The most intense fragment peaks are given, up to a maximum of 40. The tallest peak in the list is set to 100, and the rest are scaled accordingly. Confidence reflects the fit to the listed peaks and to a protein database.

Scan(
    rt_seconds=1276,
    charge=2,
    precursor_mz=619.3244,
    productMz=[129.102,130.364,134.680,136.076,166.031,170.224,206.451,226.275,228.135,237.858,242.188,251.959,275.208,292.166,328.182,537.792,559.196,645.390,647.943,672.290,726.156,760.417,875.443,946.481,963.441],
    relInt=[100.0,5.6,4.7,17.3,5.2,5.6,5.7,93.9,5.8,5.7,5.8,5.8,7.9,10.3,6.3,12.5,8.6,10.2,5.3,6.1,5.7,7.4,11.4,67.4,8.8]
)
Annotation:
275.21,y2+ +KK
645.39,y5+ +EQL
760.42,y6+ +D
875.44,y7+ +D
946.48,y8+ +A
537.79,y9++ +K
292.17,b2+ +YK
963.44,b8+
129.10,y1-H2O+
136.08,immonium Y
Shortlist:
1. YKADDEQLKK (near certain, 99%)
Modifications: none | Elemental formula: C54H88N14O19 | Monoisotopic mass: 1236.6350 Da | Precursor error: -0.6 ppm | Bonds covered: 6 of 9 | Order not shown by the fragments: E6-L8

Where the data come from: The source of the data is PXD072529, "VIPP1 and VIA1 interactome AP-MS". The study covers Synechocystis sp. PCC 6803 and Chlamydomonas reinhardtii. Digitonin lysis, anti-VIPP1 (Protein A Dynabeads) or anti-FLAG M2 immunoprecipitation, SDS-PAGE, in-gel reduction, alkylation and trypsin digestion; nano-LC C18 with Orbitrap Exploris 480 FAIMS DDA or Orbitrap Astral DIA. Proteolysis was carried out with trypsin. Fragment ions were generated by HCD.